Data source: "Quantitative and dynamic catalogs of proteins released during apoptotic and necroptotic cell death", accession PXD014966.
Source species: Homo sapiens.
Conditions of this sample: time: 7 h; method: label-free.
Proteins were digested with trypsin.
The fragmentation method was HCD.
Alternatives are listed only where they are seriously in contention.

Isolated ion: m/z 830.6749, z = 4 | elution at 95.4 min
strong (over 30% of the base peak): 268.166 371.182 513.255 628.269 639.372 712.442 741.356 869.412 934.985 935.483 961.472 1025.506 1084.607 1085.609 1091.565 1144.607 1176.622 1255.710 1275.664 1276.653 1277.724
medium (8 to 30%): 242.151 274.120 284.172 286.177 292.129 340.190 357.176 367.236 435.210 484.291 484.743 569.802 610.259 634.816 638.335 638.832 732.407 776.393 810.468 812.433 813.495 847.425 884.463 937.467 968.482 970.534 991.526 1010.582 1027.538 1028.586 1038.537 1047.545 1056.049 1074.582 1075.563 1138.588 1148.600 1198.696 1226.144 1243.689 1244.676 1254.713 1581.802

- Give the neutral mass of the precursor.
  By the relation M = (m/z − 1.00728) × 4, M is 3318.670 Da.

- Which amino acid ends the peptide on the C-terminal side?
  It is lysine (K).

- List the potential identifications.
  HTSTSNIQVGLAELTSVSNHVSSPFELSIHK
How sure: 99%

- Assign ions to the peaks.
  242.151: int. IQ | 284.172: y2 | 371.182: b7++ | 435.210: b8++ | 484.291: y4 | 484.743: b9++ | 513.255: b10++ | 569.802: b11++ | 610.259: b6-H2O | 628.269: b6 | 741.356: b7 | 869.412: b8 | 884.463: y16++ | 934.985: y17++ | 935.483: y17++ iso1 | 961.472: b19-H2O++ | 968.482: b9 | 970.534: y8 | 991.526: y18++ | 1025.506: b10 | 1047.545: y19-NH3++ | 1056.049: y19++ | 1091.565: y20++ | 1138.588: b11 | 1144.607: y10 | 1176.622: y22++ | 1226.144: y23++ | 1243.689: y11 | 1581.802: y14

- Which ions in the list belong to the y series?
  y2, y4, y8, y10, y11, y14, y16, y17, y18, y19, y20, y22 and y23.

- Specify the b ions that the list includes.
  b6, b7, b8, b9, b10 and b11.

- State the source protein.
  Leucine zipper protein 1 (LUZP1, Q86V48), residues 818 to 848.

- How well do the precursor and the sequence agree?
  theoretical_mz=830.6784; error=-4.2 ppm.